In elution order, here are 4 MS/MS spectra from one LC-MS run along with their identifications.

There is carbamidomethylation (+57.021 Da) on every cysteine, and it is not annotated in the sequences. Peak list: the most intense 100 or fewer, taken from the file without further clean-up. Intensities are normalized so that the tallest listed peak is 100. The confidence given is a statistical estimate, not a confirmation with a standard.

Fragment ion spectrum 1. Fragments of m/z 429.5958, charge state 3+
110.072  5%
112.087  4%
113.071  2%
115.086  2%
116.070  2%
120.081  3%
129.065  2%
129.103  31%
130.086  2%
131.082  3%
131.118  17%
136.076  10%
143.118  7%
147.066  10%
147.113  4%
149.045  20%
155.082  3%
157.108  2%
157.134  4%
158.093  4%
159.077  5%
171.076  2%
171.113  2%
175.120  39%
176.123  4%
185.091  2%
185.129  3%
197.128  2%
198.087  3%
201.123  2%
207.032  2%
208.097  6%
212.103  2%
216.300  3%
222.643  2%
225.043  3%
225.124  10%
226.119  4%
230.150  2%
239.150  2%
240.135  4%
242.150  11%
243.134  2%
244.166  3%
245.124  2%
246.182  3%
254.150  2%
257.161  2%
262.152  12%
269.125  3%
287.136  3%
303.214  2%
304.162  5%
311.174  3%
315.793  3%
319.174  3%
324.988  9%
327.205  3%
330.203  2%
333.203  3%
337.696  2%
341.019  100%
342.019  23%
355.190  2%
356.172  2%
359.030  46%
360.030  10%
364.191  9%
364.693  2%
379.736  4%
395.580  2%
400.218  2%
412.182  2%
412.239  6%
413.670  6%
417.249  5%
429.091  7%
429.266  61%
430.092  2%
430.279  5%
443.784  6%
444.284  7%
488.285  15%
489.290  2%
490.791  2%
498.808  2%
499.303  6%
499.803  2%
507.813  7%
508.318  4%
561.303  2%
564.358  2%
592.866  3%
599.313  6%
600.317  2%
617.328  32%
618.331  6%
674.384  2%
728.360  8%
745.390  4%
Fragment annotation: 175.12: y1 +R | 330.20: y5++ | 379.74: y6++ +V | 443.78: y7++ +K | 507.81: y8++ +Q | 564.36: y9++ +L | 592.87: y10++ +G | 395.58: y10+++ | 159.08: b2 +TG | 400.22: b4 +LQ | 157.11: y1-H2O | 158.09: y1-NH3 | 498.81: y8-H2O++ | 499.30: y8-NH3++ | 254.15: b3-H2O | 131.08: a2 | 244.17: a3 | 429.27: prec+++ | 112.09: R-NH3 immonium | 176.12: y1 M+1 | 444.28: y7++ M+1 | 499.80: y8-NH3++ M+1 | 508.32: y8++ M+1
Putative peptide: TGLQKVQSLRR selected as M+1
Probability: 0.90
Modifications: none
Explained intensity: 24%
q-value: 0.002
Taxon: Homo sapiens
Residues whose order the peaks leave open: Q7-R10

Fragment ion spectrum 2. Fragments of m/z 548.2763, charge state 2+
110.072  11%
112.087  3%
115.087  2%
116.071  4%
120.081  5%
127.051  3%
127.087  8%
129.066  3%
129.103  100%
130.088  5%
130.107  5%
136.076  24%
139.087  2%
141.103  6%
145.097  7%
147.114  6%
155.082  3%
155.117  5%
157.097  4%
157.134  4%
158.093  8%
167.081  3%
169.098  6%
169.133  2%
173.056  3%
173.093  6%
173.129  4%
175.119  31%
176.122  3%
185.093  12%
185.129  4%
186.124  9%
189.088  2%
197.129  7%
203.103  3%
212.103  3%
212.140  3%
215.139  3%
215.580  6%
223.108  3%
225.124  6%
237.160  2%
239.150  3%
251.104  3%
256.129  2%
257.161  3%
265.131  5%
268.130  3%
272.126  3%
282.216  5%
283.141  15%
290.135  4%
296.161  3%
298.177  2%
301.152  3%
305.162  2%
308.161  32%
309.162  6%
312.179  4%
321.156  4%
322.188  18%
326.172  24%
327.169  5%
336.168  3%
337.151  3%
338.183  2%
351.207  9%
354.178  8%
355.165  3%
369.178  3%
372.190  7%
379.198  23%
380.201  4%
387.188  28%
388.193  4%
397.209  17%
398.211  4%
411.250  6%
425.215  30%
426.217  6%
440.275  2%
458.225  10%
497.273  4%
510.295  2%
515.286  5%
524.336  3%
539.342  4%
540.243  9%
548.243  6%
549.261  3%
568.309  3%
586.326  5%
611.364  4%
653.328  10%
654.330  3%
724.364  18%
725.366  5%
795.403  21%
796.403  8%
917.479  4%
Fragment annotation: 175.12: y1 +R | 338.18: y2 +Y | 425.22: y3 +S | 540.24: y4 +D | 653.33: y5 +I | 327.17: y5++ | 724.36: y6 +A | 795.40: y7 +A | 173.06: b2 +N[+0.9840]G | 301.15: b3 +K | 372.19: b4 +A | 158.09: y1-NH3 | 321.16: y2-NH3 | 283.14: b3-H2O | 354.18: b4-H2O | 355.17: b4-NH3 | 257.16: int GKA | 387.19: int AIDS | 112.09: R-NH3 immonium | 136.08: Y immonium | 176.12: y1 M+1 | 388.19: int AIDS M+1 | 426.22: y3 M+1 | 654.33: y5 M+1 | 725.37: y6 M+1 | 796.40: y7 M+1
Putative peptide: N[+0.9840]GKAAIDSYR
Probability: 0.98
Modifications: deamidation on N1
Explained intensity: 34%
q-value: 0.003
Taxon: Homo sapiens
Residues whose order the peaks leave open: N1-G2

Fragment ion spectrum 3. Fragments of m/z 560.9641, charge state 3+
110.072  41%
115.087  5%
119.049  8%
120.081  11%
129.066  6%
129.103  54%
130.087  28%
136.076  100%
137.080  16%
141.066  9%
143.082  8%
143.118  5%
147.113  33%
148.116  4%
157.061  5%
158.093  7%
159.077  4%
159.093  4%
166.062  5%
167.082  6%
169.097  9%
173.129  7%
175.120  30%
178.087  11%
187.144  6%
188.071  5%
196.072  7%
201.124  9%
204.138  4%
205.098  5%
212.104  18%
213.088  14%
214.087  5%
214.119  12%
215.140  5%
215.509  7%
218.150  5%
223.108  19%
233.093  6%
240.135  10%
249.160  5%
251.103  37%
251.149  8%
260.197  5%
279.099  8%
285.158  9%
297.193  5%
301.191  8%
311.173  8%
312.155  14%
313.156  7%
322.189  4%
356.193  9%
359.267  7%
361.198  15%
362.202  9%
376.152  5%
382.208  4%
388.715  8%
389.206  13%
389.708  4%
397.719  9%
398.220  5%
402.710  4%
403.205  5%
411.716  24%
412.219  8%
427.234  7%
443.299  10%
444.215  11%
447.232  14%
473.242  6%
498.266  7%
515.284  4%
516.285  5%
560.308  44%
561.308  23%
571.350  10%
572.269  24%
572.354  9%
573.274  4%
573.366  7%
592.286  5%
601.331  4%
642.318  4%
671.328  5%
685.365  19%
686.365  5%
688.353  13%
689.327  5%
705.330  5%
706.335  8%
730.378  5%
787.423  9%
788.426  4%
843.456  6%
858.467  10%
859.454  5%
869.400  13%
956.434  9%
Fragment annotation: 175.12: y1 +R | 688.35: y6 | 787.42: y7 +V | 858.47: y8 +A | 498.27: y9++ +H | 685.37: b6 | 411.72: b7++ +H | 447.23: b8++ +A | 158.09: y1-NH3 | 671.33: y6-NH3 | 212.10: b2-H2O | 213.09: b2-NH3 | 402.71: b7-H2O++ | 403.21: b7-NH3++ | 285.16: int VQG | 322.19: int LHA | 356.19: int AVQG | 110.07: H immonium | 159.09: W immonium | 412.22: b7++ M+1 | 686.37: b6 M+1 | 788.43: y7 M+1
Putative peptide: QTRADLHAVQGWAAR selected as M+1
Probability: 0.90
Modifications: none
Explained intensity: 23%
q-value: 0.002
Taxon: Homo sapiens
Residues whose order the peaks leave open: Q1-L6, Q10-A14

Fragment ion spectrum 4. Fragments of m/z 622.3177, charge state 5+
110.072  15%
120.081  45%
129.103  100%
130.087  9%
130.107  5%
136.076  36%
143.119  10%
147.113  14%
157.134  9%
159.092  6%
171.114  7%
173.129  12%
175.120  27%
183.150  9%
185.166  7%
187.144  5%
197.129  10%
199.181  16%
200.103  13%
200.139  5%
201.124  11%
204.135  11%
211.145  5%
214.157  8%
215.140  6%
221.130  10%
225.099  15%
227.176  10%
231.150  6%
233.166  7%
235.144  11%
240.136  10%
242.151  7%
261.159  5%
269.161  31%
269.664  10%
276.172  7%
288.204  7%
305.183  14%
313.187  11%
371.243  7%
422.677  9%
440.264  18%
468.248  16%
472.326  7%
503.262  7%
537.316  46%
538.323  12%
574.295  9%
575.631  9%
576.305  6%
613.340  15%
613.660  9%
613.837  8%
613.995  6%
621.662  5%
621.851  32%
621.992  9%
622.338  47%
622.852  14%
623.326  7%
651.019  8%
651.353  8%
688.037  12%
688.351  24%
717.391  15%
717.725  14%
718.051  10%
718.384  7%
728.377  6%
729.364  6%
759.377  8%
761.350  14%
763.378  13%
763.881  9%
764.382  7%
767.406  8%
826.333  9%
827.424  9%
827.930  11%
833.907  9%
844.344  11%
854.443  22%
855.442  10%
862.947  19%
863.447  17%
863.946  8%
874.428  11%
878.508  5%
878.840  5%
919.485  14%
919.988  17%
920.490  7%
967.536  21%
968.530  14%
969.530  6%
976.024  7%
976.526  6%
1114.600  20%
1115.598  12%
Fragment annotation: 175.12: y1 +R | 503.26: y4 +AQE | 574.30: y5 +A | 759.38: y7 +AN | 763.38: y14++ | 827.42: y15++ +K | 862.95: y16++ +A | 575.63: y16+++ | 919.49: y17++ +L | 976.02: y18++ +L | 651.02: y18+++ | 717.39: y20+++ +AQ | 225.10: b2 +SH | 844.34: b8 | 422.68: b8++ | 854.44: y16-NH3++ | 826.33: b8-H2O | 313.19: int LAQ | 110.07: H immonium | 651.35: y18+++ M+1 | 717.73: y20+++ M+1 | 763.88: y14++ M+1 | 764.38: y14++ M+2 | 827.93: y15++ M+1 | 863.45: y16++ M+1 | 863.95: y16++ M+2 | 919.99: y17++ M+1 | 920.49: y17++ M+2 | 976.53: y18++ M+1
Putative peptide: SHDTTSNTLAQLLAKAERVSSHANAAQER selected as M+1
Probability: 0.90
Modifications: none
Explained intensity: 26%
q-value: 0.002
Taxon: Homo sapiens
Residues whose order the peaks leave open: S1-H2, D3-T8, A10-Q11, A16-H22, A23-N24, A26-E28

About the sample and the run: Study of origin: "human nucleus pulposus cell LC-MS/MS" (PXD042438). Sample species: Homo sapiens. NP-40 lysis, co-immunoprecipitation with anti-TFEB antibody and protein A/G beads, SDS-PAGE, in-gel alkylation and tryptic digestion; LC-MS/MS on Q Exactive, searched with Proteome Discoverer 1.4/Mascot for lysine monomethylation. Sample conditions: material: nucleus pulposus cells; extract: co-immunoprecipitate, SDS-PAGE in-gel digest. The proteins had been digested by trypsin. Fragmentation was carried out by HCD, with Q Exactive as the instrument.